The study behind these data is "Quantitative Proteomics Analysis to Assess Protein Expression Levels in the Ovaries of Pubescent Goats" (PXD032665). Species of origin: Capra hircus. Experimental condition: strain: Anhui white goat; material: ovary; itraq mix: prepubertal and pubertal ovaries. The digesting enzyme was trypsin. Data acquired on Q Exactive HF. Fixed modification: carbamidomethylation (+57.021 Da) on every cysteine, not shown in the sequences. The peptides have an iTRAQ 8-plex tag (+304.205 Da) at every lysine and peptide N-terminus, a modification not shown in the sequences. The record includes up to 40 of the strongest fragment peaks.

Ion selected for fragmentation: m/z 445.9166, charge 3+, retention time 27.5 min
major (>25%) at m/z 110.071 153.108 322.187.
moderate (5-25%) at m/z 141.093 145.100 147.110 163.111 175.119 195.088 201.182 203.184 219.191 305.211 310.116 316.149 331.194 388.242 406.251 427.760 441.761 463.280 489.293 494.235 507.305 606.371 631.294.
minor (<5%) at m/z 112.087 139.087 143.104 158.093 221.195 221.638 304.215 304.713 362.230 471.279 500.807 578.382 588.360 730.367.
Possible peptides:
1. TTVVHGDFR (confident)
Modified residues: only the fixed ones; Elemental formula: C52[13C]7H94N17[15N]O17; Backbone bonds with an ion: 6 of 8; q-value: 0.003; Observed mass: 1334.728 Da; Residues the ladder does not order: T1-T2, G6-D7
Matched peaks:
110.071,immonium H
112.087,immonium R-NH3
158.093,y(1)-NH3
175.119,y(1)
195.088,int(HG)
305.211,intact tag
310.116,int(HGD)
316.149,y(5)++
322.187,y(2)
489.293,b(2)-H2O
494.235,y(4)
507.305,b(2)
578.382,a(3)
588.360,b(3)-H2O
606.371,b(3)
631.294,y(5)
730.367,y(6)